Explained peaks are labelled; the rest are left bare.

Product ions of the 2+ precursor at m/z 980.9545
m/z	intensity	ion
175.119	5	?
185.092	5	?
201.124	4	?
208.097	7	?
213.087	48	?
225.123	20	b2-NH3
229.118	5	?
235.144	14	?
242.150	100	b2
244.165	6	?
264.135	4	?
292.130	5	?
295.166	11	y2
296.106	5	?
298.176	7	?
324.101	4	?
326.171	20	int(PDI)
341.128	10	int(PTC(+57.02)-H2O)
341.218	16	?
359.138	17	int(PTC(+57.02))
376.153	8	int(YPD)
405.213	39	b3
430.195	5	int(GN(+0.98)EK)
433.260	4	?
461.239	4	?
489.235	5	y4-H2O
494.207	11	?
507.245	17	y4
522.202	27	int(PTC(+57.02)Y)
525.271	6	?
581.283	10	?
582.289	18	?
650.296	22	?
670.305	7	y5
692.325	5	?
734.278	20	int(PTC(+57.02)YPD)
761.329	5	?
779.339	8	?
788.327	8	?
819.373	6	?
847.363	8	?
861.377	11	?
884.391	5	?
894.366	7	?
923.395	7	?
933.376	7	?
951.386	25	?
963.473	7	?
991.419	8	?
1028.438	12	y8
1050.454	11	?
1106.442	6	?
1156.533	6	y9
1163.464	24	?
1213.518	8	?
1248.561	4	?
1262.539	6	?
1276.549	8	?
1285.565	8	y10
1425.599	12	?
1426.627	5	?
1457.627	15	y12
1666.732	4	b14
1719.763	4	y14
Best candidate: LQYVGN(+0.98)EKPTC(+57.02)YPDIY - 98%
Chemical formula: C89H129N19O29S
Calculated monoisotopic mass: 1959.8924 Da
Precursor mass error: +1.0 ppm
Bonds covered: 9 of 15
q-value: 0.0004
Observed mass: 1959.894 Da
Residues the ladder does not order: L1-Q2, G5-N6, P9-C11, P13-D14, I15-Y16

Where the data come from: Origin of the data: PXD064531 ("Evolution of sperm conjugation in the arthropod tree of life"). Experimental condition: organism: Cuerna striata; material: spermatostyles (pooled from several males); extract: SDS-PAGE gel slice, in-gel tryptic digest; fraction: gel slice 4. The protease used was trypsin. Instrument = Orbitrap Fusion Lumos.